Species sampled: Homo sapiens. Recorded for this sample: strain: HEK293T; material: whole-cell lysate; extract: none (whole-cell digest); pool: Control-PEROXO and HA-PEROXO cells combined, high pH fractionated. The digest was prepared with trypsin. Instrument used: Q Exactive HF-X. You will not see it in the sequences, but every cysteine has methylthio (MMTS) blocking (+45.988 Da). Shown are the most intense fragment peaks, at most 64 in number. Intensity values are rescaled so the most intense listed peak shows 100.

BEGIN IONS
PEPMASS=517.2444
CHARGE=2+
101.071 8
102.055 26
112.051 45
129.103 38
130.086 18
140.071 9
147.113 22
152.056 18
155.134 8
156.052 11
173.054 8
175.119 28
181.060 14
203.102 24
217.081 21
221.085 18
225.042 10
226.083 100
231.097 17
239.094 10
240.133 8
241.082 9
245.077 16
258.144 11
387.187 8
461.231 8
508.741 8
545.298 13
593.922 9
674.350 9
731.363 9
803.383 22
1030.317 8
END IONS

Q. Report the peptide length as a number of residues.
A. 8 residues.

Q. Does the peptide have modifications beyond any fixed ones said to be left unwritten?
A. No modifications to list.

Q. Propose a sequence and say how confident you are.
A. TEEEELQR, very strong

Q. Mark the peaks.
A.
immonium Q 101.071
immonium E 102.055
y1 175.119
a2 203.102
b2 231.097
y4 545.298
y5 674.350
y6 803.383

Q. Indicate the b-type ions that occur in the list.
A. b2.

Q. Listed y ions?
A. y1, y4, y5 and y6.

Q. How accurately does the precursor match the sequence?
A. theoretical_mz=517.2435; error=+1.8 ppm.